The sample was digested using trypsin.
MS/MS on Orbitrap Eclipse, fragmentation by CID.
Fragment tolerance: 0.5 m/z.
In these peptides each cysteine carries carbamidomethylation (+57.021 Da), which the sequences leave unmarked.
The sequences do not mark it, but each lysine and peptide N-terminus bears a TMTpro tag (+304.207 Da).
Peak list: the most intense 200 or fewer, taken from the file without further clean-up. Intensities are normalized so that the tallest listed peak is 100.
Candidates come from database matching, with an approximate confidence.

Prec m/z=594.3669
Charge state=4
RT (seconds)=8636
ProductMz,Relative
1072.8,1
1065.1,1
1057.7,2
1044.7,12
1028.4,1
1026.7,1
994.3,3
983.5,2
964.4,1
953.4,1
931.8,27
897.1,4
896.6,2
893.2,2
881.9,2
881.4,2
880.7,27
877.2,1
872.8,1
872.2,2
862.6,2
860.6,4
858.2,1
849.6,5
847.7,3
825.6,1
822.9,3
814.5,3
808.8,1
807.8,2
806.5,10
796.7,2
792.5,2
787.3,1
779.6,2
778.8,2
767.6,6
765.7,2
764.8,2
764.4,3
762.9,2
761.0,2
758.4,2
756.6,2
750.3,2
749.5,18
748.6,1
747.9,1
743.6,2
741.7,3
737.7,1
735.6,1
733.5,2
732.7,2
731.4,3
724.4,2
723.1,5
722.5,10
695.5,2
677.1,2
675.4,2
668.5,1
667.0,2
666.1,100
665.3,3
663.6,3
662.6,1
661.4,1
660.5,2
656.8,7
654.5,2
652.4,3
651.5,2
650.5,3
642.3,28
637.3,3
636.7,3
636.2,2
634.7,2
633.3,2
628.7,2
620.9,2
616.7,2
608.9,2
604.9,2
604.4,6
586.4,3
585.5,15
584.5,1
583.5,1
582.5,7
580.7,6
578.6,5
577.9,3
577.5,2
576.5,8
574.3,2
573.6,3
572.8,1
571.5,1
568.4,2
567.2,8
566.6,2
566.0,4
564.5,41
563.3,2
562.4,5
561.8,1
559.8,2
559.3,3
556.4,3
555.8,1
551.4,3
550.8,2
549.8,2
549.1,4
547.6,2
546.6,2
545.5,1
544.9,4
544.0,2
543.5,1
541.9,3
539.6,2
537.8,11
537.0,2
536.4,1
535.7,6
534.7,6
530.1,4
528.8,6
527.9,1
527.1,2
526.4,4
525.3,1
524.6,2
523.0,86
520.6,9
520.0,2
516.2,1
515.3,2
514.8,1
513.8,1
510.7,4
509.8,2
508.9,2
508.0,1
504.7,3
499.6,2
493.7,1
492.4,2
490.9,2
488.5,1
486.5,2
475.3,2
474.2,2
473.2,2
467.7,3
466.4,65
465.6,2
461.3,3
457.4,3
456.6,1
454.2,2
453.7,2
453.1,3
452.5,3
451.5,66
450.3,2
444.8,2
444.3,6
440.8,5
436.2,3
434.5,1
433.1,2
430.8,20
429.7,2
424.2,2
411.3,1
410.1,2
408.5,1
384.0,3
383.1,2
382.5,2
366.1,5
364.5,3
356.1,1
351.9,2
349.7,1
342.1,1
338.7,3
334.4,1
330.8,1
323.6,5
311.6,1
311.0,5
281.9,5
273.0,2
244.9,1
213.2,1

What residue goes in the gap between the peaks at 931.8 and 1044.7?
The step is 112.9; leucine or isoleucine (L/I) has residue mass 113.1 and matches it.

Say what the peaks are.
451.5 (y1), 564.5 (y2), 666.1 (y10++), 722.5 (y11++), 860.6 (b5), 430.8 (b5++), 931.8 (b6), 466.4 (b6++), 1044.7 (b7), 523.0 (b7++), 452.5 (y1 13C)

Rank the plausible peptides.
IEIAEAIPAEGLVSILK
Conf.: 99%